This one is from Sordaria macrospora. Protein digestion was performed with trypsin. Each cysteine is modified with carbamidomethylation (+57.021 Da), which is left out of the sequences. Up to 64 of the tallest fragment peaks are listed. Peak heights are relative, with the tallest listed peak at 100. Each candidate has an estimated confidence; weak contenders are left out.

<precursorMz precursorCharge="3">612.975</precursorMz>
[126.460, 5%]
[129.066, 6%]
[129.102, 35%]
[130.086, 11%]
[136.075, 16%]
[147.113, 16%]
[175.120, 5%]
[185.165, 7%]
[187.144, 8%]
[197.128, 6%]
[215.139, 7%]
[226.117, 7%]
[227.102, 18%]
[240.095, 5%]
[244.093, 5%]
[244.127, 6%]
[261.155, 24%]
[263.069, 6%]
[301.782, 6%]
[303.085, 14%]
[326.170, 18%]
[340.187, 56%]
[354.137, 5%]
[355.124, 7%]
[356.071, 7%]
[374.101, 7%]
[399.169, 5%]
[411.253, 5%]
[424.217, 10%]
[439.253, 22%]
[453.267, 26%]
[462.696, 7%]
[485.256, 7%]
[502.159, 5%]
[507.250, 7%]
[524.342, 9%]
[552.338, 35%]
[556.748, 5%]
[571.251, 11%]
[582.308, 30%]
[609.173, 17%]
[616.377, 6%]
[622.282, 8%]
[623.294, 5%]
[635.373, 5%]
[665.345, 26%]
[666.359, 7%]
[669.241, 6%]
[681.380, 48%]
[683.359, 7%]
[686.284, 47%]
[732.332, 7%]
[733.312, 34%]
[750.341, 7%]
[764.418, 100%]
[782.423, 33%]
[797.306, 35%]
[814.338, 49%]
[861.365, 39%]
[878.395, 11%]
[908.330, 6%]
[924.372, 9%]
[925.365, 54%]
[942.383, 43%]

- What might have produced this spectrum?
  VPELLETIQQDM[Oxidation]YNK (almost certain, 98%)

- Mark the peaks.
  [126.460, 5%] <n/a>
[129.066, 6%] <n/a>
[129.102, 35%] <y1-H2O>
[130.086, 11%] <y1-NH3>
[136.075, 16%] <imm. Y>
[147.113, 16%] <y1>
[175.120, 5%] <n/a>
[185.165, 7%] <n/a>
[187.144, 8%] <int. TI-CO>
[197.128, 6%] <b2>
[215.139, 7%] <int. TI>
[226.117, 7%] <n/a>
[227.102, 18%] <int. PE>
[240.095, 5%] <n/a>
[244.093, 5%] <int. QD>
[244.127, 6%] <y2-NH3>
[261.155, 24%] <y2>
[263.069, 6%] <int. DM[Oxidation]>
[301.782, 6%] <n/a>
[303.085, 14%] <n/a>
[326.170, 18%] <b3>
[340.187, 56%] <int. PEL>
[354.137, 5%] <n/a>
[355.124, 7%] <n/a>
[356.071, 7%] <n/a>
[374.101, 7%] <n/a>
[399.169, 5%] <n/a>
[411.253, 5%] <n/a>
[424.217, 10%] <y3>
[439.253, 22%] <b4>
[453.267, 26%] <int. PELL>
[462.696, 7%] <y7-H2O^2+>
[485.256, 7%] <int. ELLE>
[502.159, 5%] <n/a>
[507.250, 7%] <n/a>
[524.342, 9%] <a5>
[552.338, 35%] <b5>
[556.748, 5%] <n/a>
[571.251, 11%] <y4>
[582.308, 30%] <int. PELLE>
[609.173, 17%] <n/a>
[616.377, 6%] <n/a>
[622.282, 8%] <y5-CH4SO>
[623.294, 5%] <n/a>
[635.373, 5%] <n/a>
[665.345, 26%] <n/a>
[666.359, 7%] <n/a>
[669.241, 6%] <n/a>
[681.380, 48%] <b6>
[683.359, 7%] <int. PELLET>
[686.284, 47%] <y5>
[732.332, 7%] <n/a>
[733.312, 34%] <n/a>
[750.341, 7%] <y6-CH4SO>
[764.418, 100%] <b7-H2O>
[782.423, 33%] <b7>
[797.306, 35%] <y6-NH3>
[814.338, 49%] <y6>
[861.365, 39%] <n/a>
[878.395, 11%] <y7-CH4SO>
[908.330, 6%] <n/a>
[924.372, 9%] <n/a>
[925.365, 54%] <y7-NH3>
[942.383, 43%] <n/a>